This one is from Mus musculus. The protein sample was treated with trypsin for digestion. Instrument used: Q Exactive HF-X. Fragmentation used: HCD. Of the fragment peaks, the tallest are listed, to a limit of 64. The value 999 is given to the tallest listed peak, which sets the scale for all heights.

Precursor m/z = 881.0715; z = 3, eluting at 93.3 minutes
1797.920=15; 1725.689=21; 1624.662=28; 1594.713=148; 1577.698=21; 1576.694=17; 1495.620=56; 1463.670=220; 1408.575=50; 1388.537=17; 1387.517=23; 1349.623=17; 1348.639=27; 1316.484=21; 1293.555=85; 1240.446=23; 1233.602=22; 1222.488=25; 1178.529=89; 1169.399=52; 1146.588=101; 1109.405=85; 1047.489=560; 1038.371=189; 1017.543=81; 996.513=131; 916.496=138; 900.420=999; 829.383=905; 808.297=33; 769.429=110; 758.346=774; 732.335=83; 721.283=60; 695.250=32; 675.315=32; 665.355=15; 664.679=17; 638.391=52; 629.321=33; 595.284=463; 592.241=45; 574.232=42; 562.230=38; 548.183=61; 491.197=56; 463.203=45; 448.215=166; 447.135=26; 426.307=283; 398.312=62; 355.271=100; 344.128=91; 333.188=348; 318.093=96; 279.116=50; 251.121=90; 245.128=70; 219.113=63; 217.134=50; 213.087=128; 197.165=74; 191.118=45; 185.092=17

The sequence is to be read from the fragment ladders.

The neutral mass calculated from the precursor m/z 881.0715 and charge 3+ is 2640.193 Da.

From a start of water plus a proton (19.018), the y ions read from the C-terminal end:
y 333.188: +314.170 = maybe K + W; order not shown
y 448.215: +115.027 = D
y 595.284: +147.069 = F
y 758.346: +163.062 = Y
y 829.383: +71.037 = A
y 900.420: +71.037 = A
y 1047.489: +147.069 = F
y 1178.529: +131.040 = M
y 1293.555: +115.026 = D
y 1408.575: +115.020 = D
y 1495.620: +87.045 = S
y 1624.662: +129.042 = E
The gap from the last y ion to the whole peptide (MH+) is 1016.54, which corresponds to a gap, not read here

Reading the b ions from the N-terminus, with a proton (1.007) as the start:
b 355.271: +354.264 = a gap, not read here
b 426.307: +71.036 = A
b 638.391: +212.084 = maybe D + P; order not shown
b 769.429: +131.038 = M
b 916.496: +147.067 = F
b 1017.543: +101.047 = T
b 1146.588: +129.045 = E
b 1348.639: +202.051 = maybe D + S; order not shown
b 1463.670: +115.031 = D
b 1594.713: +131.043 = M

That gives [354.264 Da]A[212.084 Da]MFTESDDMFAAYFD[314.170 Da]; these steps do not settle the rest.

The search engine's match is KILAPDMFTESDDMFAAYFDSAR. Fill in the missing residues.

354.264 = KIL (calculated 354.263)
212.084 = PD (calculated 212.080)
314.170 = SAR (calculated 314.170)
The whole peptide comes to 2640.188 Da, against 2640.193 measured.

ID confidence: high
Matched peaks: 333.188 = y3 +SAR; 448.215 = y4 +D; 595.284 = y5 +F; 758.346 = y6 +Y; 829.383 = y7 +A; 900.420 = y8 +A; 1047.489 = y9 +F; 1178.529 = y10 +M; 1293.555 = y11 +D; 1408.575 = y12 +D; 1495.620 = y13 +S; 1624.662 = y14 +E; 355.271 = b3 +KIL; 426.307 = b4 +A; 638.391 = b6 +PD; 769.429 = b7 +M; 916.496 = b8 +F; 1017.543 = b9 +T; 1146.588 = b10 +E; 1348.639 = b12 +SD; 1463.670 = b13 +D; 732.335 = b13++; 1594.713 = b14 +M; 1576.694 = b14-H2O; 1577.698 = b14-NH3; 398.312 = a4; 185.092 = int. PD-CO; 191.118 = int. FA-CO; 213.087 = int. PD; 219.113 = int. FA; 251.121 = int. MF-CO; 279.116 = int. MF; 318.093 = int. SDD; 344.128 = int. PDM; 447.135 = int. ESDD; 491.197 = int. PDMF; 592.241 = int. PDMFT; 721.283 = int. PDMFTE